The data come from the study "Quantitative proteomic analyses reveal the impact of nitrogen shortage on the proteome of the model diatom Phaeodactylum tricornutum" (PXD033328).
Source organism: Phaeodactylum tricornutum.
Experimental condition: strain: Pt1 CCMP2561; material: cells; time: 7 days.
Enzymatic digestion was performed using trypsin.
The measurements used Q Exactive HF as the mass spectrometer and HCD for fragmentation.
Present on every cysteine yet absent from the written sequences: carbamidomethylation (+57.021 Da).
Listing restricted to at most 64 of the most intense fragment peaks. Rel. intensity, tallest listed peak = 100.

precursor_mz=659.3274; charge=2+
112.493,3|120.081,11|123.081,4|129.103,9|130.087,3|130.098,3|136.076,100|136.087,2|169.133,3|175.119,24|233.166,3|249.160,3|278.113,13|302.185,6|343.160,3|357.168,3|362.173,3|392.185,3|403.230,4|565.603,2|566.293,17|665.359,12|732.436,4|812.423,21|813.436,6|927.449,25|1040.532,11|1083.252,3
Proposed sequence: GGYLDFVYLDR, 99%
Modifications: none
Monoisotopic mass: 1316.6401 Da
Share of listed intensity explained: 79%
Cleavages seen: 7 of 10
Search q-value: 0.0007
Source protein: Plastid lipid-associated protein/fibrillin conserved domain-containing protein (PHATRDRAFT_33731, B7FTP9)
Taxon: Phaeodactylum tricornutum
Precursor neutral mass: 1316.640 Da
Order taken from the database: G1-Y3, L9-D10
Fragment annotation: Y immonium (136.076), y7 (927.449), y1 (175.119), y6 (812.423), y4 (566.293), b3 (278.113), y5 (665.359), F immonium (120.081), y8 (1040.532), y3 (403.230), internal DFV (362.173)